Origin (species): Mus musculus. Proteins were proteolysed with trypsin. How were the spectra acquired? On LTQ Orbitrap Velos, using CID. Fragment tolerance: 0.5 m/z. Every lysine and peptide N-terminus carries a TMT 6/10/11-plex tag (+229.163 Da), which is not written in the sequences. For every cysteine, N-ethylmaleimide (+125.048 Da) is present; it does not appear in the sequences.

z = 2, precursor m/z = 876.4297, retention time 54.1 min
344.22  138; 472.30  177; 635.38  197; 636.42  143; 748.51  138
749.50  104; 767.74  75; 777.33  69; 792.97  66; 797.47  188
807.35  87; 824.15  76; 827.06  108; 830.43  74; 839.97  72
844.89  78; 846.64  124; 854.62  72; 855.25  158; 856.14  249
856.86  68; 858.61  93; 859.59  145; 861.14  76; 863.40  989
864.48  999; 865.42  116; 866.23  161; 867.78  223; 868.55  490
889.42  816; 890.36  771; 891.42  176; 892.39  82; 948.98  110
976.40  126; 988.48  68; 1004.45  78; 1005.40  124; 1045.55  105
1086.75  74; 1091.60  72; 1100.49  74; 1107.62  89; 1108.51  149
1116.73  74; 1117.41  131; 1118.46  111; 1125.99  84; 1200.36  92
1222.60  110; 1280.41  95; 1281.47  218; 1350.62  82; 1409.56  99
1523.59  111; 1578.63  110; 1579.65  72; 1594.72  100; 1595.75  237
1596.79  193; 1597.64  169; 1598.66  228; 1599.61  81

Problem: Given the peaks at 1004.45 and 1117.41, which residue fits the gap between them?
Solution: Observed difference: 112.96. Matching residue: leucine or isoleucine (L/I). Residue mass: 113.08.

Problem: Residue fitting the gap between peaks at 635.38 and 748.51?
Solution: Between the peaks lies a gap of 113.13, matching leucine or isoleucine (L/I), for which the residue mass is 113.08.

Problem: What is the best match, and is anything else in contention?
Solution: NQYIDLMNQCR
P(correct): 0.99

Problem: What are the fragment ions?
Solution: 344.22: b(1), 472.30: b(2), 635.38: b(3), 748.51: b(4), 863.40: b(5), 889.42: y(6), 976.40: b(6), 1004.45: y(7), 1100.49: y(8)-NH3, 1107.62: b(7), 1117.41: y(8), 1118.46: y(8) M+1